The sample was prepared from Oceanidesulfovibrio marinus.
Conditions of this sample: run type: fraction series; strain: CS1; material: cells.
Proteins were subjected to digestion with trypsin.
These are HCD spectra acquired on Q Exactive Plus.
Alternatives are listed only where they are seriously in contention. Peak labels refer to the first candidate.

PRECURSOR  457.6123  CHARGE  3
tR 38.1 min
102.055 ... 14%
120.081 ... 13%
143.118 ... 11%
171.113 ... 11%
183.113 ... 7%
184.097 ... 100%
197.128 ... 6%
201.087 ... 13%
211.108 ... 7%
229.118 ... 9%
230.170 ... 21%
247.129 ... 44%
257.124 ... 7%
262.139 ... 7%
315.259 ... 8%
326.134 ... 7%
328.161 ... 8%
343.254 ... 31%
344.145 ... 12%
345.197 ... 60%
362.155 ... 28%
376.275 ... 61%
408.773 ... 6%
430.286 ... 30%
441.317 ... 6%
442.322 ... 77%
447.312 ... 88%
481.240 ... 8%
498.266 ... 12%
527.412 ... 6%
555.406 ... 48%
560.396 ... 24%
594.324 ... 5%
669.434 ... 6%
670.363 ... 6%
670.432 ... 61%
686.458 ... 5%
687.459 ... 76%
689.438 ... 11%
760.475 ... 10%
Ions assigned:
* 447.31 = y2
* 376.28 = y1
* 430.29 = y2-17
* 560.40 = y3
* 230.17 = tag ion
* 102.06 = Imm-E
* 498.27 = b6
* 143.12 = a2
* 171.11 = b2
* 689.44 = y4
* 760.48 = y5
* 481.24 = b6-17
* 328.16 = int(AAAN)
* 257.12 = int(AAN)
* 594.32 = b7-17
Match: VAAANALAELAK[TMT6plex] (confidence 0.99)
Monoisotopic mass: 1369.8132 Da; Bond coverage: 7 of 11; Neutral mass: 1369.815 Da